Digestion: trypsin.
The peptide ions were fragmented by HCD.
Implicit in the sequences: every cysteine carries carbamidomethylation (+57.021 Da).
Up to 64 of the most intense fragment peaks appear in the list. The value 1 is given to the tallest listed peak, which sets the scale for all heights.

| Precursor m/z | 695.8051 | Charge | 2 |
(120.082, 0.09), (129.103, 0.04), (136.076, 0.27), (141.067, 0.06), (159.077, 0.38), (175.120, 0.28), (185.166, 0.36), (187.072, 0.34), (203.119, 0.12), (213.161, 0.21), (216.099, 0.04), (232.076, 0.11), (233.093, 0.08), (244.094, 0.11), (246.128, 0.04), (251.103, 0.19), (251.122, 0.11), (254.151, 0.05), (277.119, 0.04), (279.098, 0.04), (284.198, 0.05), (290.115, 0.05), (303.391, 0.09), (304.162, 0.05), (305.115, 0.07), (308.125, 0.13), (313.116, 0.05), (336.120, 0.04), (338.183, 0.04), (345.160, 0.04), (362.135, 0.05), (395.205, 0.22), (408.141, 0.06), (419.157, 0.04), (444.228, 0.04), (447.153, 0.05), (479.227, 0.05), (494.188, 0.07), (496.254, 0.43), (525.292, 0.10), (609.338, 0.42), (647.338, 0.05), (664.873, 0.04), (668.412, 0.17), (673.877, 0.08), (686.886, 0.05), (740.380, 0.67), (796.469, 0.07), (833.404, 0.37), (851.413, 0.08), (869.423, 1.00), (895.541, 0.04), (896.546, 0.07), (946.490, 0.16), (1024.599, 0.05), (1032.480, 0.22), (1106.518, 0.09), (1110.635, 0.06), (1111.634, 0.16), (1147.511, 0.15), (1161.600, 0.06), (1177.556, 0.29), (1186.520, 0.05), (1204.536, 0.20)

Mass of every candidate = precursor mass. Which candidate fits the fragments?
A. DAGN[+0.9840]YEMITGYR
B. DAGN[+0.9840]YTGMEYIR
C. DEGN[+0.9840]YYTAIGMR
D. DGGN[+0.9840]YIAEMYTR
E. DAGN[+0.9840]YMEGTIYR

The answer is DAGN[+0.9840]YEMITGYR, option A. b and y ions matched to peaks: 12 for A, 7 for B, 1 for C, 1 for D and 9 for E.

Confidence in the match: almost certain, 99%
Fragment ions: 136.08: imm(Y); 159.08: a2; 175.12: y1; 187.07: b2; 216.10: a3; 244.09: b3; 251.10: int N[+0.9840]Y-CO; 279.10: int N[+0.9840]Y; 336.12: int GN[+0.9840]Y; 338.18: y2; 395.21: y3; 408.14: int N[+0.9840]YE; 479.23: y4-NH3; 496.25: y4; 609.34: y5; 740.38: y6; 851.41: y7-H2O; 869.42: y7; 1032.48: y8; 1147.51: y9; 1186.52: y10-H2O; 1204.54: y10